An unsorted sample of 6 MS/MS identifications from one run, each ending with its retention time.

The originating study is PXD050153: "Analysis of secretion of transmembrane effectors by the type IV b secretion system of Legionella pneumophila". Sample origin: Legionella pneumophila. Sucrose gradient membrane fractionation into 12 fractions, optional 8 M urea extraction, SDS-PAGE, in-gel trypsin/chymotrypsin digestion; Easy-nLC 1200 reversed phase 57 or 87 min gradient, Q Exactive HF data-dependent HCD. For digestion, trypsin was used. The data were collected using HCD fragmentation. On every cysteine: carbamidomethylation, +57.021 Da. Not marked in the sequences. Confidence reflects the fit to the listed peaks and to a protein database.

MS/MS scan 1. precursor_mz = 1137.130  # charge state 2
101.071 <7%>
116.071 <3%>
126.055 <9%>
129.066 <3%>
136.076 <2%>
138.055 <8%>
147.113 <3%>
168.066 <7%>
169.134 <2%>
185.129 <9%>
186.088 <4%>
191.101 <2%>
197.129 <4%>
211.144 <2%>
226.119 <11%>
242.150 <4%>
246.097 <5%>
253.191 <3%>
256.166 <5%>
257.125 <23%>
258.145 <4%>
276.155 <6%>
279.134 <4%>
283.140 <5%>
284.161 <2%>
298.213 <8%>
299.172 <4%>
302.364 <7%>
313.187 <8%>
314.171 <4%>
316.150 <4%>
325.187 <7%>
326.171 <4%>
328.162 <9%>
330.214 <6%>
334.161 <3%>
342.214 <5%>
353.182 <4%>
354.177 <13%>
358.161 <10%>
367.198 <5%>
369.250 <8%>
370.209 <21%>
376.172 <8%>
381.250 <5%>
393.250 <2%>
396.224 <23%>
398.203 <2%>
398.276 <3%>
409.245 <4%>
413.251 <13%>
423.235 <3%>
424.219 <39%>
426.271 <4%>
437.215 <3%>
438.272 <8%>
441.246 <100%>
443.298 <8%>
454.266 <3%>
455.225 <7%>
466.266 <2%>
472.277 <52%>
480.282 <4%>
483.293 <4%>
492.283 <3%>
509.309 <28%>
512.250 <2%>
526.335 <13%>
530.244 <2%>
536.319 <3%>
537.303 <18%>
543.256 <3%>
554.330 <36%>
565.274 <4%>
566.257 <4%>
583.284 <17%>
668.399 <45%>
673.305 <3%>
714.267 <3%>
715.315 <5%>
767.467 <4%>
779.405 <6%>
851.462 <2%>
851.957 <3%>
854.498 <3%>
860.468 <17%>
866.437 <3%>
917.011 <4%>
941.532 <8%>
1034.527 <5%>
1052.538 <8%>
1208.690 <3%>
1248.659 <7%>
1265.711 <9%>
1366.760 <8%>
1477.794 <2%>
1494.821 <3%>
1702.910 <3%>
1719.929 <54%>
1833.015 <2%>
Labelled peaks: 101.07 [a(2)] | 129.07 [b(2)] | 147.11 [y(1)] | 169.13 [int PV-CO] | 185.13 [int LA] | 186.09 [int GQ] | 197.13 [int PV] | 211.14 [int IP] | 226.12 [int PQ] | 242.15 [int QL] | 257.13 [b(3)] | 258.15 [y(2)-H2O] | 276.16 [y(2)] | 284.16 [int PVS] | 298.21 [int LAI] | 299.17 [int GQL] | 313.19 [int QLA] | 325.19 [int GAPV] | 326.17 [int PVE] | 342.21 [a(4)] | 353.18 [b(4)-NH3] | 354.18 [int PQQ] | 370.21 [b(4)] | 393.25 [int VPVP] | 413.25 [a(5)] | 423.24 [b(5)-H2O] | 424.22 [b(5)-NH3] | 426.27 [int QLAI] | 441.25 [b(5)] | 454.27 [y(4)-H2O] | 455.23 [int PQQT] | 472.28 [y(4)] | 512.25 [int PQQTG] | 526.34 [a(6)] | 536.32 [b(6)-H2O] | 537.30 [b(6)-NH3] | 554.33 [b(6)] | 583.28 [int PQQTGA] | 668.40 [y(6)] | 767.47 [y(7)] | 851.46 [y(17)-H2O²⁺] | 851.96 [y(17)-NH3²⁺] | 854.50 [y(8)] | 860.47 [y(17)²⁺] | 917.01 [y(18)²⁺] | 941.53 [y(9)] | 1208.69 [y(12)] | 1265.71 [y(13)] | 1366.76 [y(14)] | 1477.79 [y(15)-NH3] | 1494.82 [y(15)] | 1702.91 [b(18)] | 1719.93 [y(17)] | 1833.02 [y(18)]
Best hit: AGQLAIPQQTGAPVSSVPVPVEK (firm)
RT (min): 33.6

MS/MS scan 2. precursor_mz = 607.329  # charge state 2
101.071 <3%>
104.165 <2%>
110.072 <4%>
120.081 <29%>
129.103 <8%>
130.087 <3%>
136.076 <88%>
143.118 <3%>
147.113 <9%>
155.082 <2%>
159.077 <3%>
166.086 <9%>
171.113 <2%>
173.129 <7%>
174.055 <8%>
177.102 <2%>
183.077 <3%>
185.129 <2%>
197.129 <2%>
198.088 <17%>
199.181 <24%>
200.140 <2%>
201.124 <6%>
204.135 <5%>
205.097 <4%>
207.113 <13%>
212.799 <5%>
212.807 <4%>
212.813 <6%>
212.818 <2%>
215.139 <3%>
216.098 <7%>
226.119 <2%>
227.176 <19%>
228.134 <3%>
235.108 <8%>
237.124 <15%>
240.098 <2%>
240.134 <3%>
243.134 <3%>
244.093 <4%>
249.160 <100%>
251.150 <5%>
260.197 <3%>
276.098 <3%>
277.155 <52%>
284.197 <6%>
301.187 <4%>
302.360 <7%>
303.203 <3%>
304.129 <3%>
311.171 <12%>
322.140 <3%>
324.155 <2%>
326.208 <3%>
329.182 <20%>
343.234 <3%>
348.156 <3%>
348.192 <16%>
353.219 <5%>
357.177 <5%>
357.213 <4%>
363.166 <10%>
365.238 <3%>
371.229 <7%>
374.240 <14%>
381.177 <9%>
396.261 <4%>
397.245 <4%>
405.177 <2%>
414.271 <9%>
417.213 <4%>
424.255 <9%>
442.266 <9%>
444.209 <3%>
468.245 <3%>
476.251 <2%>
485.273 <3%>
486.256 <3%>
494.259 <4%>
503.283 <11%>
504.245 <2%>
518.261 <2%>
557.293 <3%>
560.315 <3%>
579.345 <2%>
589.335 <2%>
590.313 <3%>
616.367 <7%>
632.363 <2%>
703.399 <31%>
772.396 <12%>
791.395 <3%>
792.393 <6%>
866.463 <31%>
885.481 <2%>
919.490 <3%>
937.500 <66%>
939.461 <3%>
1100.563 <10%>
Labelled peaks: 129.10 [y(1)-H2O] | 130.09 [y(1)-NH3] | 136.08 [imm. Y] | 147.11 [y(1)] | 173.13 [int SI-CO] | 200.14 [int NL-CO] | 201.12 [int SI] | 207.11 [int YA-CO] | 215.14 [int IE-CO] | 216.10 [int EN-CO] | 228.13 [int NL] | 235.11 [int YA] | 243.13 [int IE] | 244.09 [int EN] | 249.16 [a(2)] | 260.20 [y(2)] | 277.16 [b(2)] | 304.13 [int AYS-H2O] | 322.14 [int AYS] | 348.19 [b(3)] | 357.18 [int IEN] | 357.21 [y(3)-NH3] | 374.24 [y(3)] | 444.21 [int SIEN] | 485.27 [y(4)-H2O] | 486.26 [y(4)-NH3] | 503.28 [y(4)] | 616.37 [y(5)] | 703.40 [y(6)] | 866.46 [y(7)] | 919.49 [y(8)-H2O] | 937.50 [y(8)] | 1100.56 [y(9)]
Best hit: LYAYSIENLK (firm)
RT (min): 31.3

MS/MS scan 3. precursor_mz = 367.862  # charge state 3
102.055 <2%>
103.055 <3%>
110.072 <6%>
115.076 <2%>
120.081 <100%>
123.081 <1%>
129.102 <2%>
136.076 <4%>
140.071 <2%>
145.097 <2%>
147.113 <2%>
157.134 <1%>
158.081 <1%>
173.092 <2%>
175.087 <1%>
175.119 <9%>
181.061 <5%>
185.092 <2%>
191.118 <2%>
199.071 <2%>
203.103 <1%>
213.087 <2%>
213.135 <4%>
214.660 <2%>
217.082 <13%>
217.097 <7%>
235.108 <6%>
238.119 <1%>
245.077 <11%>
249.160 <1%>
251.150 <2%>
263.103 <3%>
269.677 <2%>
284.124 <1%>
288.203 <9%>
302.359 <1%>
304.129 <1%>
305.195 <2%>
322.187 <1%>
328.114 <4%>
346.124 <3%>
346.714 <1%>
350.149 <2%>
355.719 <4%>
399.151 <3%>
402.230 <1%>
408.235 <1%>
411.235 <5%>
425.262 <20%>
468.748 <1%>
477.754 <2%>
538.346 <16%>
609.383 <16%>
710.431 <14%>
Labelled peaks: 102.06 [imm. E] | 110.07 [imm. H] | 120.08 [imm. F] | 145.10 [int TA-CO] | 173.09 [int TA] | 175.12 [y(1)] | 213.14 [y(3)²⁺] | 217.08 [int DE-CO] | 235.11 [a(2)] | 245.08 [int DE] | 251.15 [int LH] | 263.10 [b(2)] | 269.68 [y(4)²⁺] | 288.20 [y(2)] | 305.20 [y(5)²⁺] | 322.19 [int ALH] | 328.11 [int DET-H2O] | 346.12 [int DET] | 346.71 [y(6)-H2O²⁺] | 355.72 [y(6)²⁺] | 408.24 [y(3)-NH3] | 411.24 [y(7)-H2O²⁺] | 425.26 [y(3)] | 468.75 [y(8)-H2O²⁺] | 477.75 [y(8)²⁺] | 538.35 [y(4)] | 609.38 [y(5)] | 710.43 [y(6)]
Best hit: FDETALHLR (firm)
RT (min): 24.0

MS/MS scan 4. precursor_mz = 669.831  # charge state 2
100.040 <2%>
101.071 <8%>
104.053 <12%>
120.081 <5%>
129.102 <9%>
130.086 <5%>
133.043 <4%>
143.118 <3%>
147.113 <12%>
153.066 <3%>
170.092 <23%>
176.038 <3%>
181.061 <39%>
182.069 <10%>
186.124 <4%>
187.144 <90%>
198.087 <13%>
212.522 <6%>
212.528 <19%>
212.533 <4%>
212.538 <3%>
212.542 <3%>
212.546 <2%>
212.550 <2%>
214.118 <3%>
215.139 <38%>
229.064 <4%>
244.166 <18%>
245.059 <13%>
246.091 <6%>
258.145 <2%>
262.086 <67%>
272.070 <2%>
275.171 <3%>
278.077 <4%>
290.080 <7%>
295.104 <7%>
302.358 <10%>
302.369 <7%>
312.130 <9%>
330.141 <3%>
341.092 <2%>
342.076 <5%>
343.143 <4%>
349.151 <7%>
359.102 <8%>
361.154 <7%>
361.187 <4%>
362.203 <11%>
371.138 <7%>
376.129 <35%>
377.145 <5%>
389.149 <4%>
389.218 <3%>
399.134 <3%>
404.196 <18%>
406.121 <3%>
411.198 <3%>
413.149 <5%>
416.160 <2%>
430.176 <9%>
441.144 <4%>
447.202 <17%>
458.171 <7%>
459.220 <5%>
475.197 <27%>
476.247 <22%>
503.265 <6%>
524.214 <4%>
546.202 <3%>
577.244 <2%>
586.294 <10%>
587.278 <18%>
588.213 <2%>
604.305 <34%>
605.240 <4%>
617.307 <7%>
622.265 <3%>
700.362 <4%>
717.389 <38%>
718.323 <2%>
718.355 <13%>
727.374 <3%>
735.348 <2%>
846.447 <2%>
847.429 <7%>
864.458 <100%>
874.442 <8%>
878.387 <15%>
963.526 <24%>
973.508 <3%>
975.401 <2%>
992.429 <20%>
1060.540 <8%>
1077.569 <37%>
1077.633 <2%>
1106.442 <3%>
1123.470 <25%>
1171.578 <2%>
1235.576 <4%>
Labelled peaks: 101.07 [imm. Q] | 104.05 [imm. M] | 120.08 [imm. F] | 129.10 [y(1)-H2O] | 130.09 [y(1)-NH3] | 147.11 [y(1)] | 186.12 [int NV-CO] | 198.09 [b(2)-CH4SO] | 214.12 [int NV] | 245.06 [b(2)-NH3] | 258.15 [y(2)-NH3] | 262.09 [b(2)] | 275.17 [y(2)] | 312.13 [b(3)-CH4SO] | 330.14 [int QNS] | 359.10 [b(3)-NH3] | 361.15 [int M(ox)NV] | 361.19 [int NVF] | 362.20 [y(3)] | 376.13 [b(3)] | 389.22 [int FIQ] | 411.20 [b(4)-CH4SO] | 447.20 [a(4)] | 458.17 [b(4)-NH3] | 459.22 [y(4)-NH3] | 475.20 [b(4)] | 476.25 [y(4)] | 503.27 [int FIQN] | 586.29 [y(5)-H2O] | 587.28 [y(5)-NH3] | 604.31 [y(5)] | 605.24 [b(5)-NH3] | 622.27 [b(5)] | 700.36 [y(6)-NH3] | 717.39 [y(6)] | 718.32 [b(6)-NH3] | 735.35 [b(6)] | 846.45 [y(7)-H2O] | 847.43 [y(7)-NH3] | 864.46 [y(7)] | 963.53 [y(8)] | 1060.54 [y(9)-NH3] | 1077.57 [y(9)]
Best hit: NM(ox)NVFIQNSQK (firm)
RT (min): 17.2

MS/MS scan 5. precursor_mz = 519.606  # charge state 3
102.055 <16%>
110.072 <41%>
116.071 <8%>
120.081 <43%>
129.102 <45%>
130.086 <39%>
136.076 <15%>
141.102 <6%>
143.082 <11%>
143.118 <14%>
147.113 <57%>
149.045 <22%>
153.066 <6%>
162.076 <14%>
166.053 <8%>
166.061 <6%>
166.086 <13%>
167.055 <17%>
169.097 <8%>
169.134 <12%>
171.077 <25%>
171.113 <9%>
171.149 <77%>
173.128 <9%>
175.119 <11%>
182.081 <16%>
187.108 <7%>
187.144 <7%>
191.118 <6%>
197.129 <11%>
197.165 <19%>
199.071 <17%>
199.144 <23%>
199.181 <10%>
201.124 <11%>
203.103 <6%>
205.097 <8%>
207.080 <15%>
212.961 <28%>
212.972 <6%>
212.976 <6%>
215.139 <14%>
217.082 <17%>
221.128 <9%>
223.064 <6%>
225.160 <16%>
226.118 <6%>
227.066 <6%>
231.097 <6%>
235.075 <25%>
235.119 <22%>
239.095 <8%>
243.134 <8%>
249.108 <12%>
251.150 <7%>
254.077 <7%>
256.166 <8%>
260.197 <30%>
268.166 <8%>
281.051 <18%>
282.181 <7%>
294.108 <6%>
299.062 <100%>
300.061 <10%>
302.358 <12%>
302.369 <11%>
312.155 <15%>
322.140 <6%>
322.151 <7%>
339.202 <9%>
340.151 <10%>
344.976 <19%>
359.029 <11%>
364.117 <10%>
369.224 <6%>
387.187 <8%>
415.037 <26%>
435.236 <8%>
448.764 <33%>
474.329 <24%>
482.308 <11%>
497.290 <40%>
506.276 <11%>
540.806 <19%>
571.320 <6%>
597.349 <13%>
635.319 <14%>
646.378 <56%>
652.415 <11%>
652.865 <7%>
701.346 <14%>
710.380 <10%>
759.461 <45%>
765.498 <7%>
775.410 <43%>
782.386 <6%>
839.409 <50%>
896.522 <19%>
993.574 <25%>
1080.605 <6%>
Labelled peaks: 102.06 [imm. E] | 110.07 [imm. H] | 129.10 [y(1)-H2O] | 130.09 [y(1)-NH3] | 147.11 [y(1)] | 171.08 [b(2)-CH4SO] | 187.14 [y(3)²⁺] | 207.08 [a(2)] | 235.08 [b(2)] | 260.20 [y(2)] | 322.15 [int SPH] | 364.12 [b(3)] | 387.19 [int IGDT] | 435.24 [int LSPH] | 448.76 [y(8)²⁺] | 474.33 [y(4)] | 497.29 [y(9)²⁺] | 540.81 [y(10)²⁺] | 597.35 [y(11)²⁺] | 646.38 [y(6)] | 652.87 [y(12)-H2O²⁺] | 759.46 [y(7)] | 896.52 [y(8)] | 993.57 [y(9)] | 1080.61 [y(10)]
Best hit: M(ox)SELSPHIGDTLLK (firm)
RT (min): 28.7

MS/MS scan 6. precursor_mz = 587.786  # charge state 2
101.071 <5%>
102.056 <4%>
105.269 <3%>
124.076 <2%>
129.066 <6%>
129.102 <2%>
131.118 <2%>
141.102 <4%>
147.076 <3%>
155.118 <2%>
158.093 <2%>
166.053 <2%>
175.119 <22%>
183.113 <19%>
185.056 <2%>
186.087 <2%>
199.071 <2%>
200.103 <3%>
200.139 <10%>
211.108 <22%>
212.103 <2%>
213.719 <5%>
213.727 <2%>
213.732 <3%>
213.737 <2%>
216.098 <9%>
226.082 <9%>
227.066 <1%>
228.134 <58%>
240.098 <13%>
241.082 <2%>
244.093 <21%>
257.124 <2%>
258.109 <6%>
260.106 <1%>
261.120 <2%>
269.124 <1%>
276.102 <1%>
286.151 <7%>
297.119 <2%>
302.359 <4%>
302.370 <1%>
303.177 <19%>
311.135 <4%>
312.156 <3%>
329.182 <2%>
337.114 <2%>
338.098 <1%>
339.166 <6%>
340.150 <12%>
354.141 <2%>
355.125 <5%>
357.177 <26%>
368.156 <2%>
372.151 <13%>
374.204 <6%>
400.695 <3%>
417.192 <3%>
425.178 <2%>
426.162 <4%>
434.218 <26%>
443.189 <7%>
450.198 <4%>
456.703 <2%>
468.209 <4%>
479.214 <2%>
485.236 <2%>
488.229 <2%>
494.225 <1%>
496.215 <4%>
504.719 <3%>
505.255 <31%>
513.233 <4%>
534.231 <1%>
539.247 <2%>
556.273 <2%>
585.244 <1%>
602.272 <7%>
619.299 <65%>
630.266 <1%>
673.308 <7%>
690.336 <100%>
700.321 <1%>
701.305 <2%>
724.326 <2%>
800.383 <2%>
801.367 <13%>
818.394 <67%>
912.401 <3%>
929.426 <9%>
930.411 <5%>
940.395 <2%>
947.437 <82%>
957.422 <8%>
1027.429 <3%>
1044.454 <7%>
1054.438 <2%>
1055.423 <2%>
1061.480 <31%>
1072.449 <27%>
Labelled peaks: 101.07 [imm. Q] | 102.06 [imm. E] | 158.09 [y(1)-NH3] | 175.12 [y(1)] | 186.09 [int AN] | 200.10 [int QA] | 200.14 [a(2)] | 211.11 [b(2)-NH3] | 216.10 [int NE-CO] | 226.08 [int NE-H2O] | 228.13 [b(2)] | 240.10 [int EQ-H2O] | 244.09 [int NE] | 257.12 [int ANA] | 258.11 [int EQ] | 260.11 [int MQ] | 286.15 [y(2)-NH3] | 303.18 [y(2)] | 329.18 [a(3)] | 339.17 [b(3)-H2O] | 340.15 [b(3)-NH3] | 354.14 [int NEQ-H2O] | 357.18 [b(3)] | 372.15 [int NEQ] | 417.19 [y(3)-NH3] | 434.22 [y(3)] | 443.19 [int NEQA] | 468.21 [b(4)-NH3] | 485.24 [b(4)] | 488.23 [y(4)-NH3] | 505.26 [y(4)] | 539.25 [b(5)-NH3] | 556.27 [b(5)] | 602.27 [y(5)-NH3] | 619.30 [y(5)] | 673.31 [y(6)-NH3] | 690.34 [y(6)] | 724.33 [b(7)-NH3] | 801.37 [y(7)-NH3] | 818.39 [y(7)] | 929.43 [y(8)-H2O] | 930.41 [y(8)-NH3] | 947.44 [y(8)] | 1044.45 [y(9)-NH3] | 1061.48 [y(9)]
Best hit: INEQANAMQR (firm)
RT (min): 10.7